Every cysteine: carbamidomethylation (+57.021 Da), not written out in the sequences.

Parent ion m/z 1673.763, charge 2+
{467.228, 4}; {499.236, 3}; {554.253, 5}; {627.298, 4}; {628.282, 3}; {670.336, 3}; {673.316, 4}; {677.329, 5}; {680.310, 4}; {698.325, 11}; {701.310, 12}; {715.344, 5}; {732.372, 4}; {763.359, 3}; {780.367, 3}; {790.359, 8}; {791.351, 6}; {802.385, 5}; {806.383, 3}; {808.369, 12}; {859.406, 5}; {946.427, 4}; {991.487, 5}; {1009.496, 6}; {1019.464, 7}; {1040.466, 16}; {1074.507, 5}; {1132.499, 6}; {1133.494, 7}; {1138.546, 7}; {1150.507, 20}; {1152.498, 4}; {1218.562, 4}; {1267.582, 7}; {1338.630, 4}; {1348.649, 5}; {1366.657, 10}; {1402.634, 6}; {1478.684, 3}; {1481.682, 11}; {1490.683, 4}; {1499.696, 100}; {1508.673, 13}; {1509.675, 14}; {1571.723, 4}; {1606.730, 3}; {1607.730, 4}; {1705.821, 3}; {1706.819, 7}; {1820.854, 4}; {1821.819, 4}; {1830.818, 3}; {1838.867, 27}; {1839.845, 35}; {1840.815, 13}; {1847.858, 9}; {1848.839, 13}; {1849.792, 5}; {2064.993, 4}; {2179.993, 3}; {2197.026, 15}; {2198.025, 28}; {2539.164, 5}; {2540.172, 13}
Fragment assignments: 802.385 -> y7, 859.406 -> y8, 946.427 -> y9, 1218.562 -> y13, 1402.634 -> y15, 1499.696 -> y16, 1838.867 -> y21, 2197.026 -> y25, 2539.164 -> y29, 677.329 -> b7, 808.369 -> b8, 1019.464 -> b11, 1150.507 -> b12, 1508.673 -> b16, 1481.682 -> y16-H2O, 1820.854 -> y21-H2O, 790.359 -> b8-H2O, 791.351 -> b8-NH3, 1132.499 -> b12-H2O, 1133.494 -> b12-NH3, 1490.683 -> b16-H2O, 1830.818 -> b21-NH3, 467.228 -> PPSGGA internal, 1509.675 -> b16 iso1, 2198.025 -> y25 iso1, 2540.172 -> y29 iso1
Likeliest peptide: LYQSAGGMPGGMPGGFPGGGAPPSGGASSGPTIEEVD - 90%
Modified residues: none
Formula: C143H216N38O51S2
Monoisotopic mass: 3345.4918 Da
Backbone bonds with an ion: 11 of 36
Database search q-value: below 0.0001
Source protein: Heat shock cognate 71 kDa protein (HSPA8, P11142)
Species: Homo sapiens
Measured neutral mass: 3345.511 Da
Residues whose order the peaks leave open: L1-G7, P9-G11, P13-F16, P17-A21, P23-S24, G25-S28, P31-D37

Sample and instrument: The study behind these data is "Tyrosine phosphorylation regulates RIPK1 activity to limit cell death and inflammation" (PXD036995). Source species: Homo sapiens. The sample: strain: HEK293T; material: cells; genotype: overexpression of Flag-tagged human RIPK1; treatment: anti-Flag pull-down of Flag-RIPK1; extract: anti-Flag immunoprecipitate, in-gel tryptic digest. Digestion protease: trypsin. Peptides were fragmented with HCD and the spectra were recorded on Orbitrap Fusion.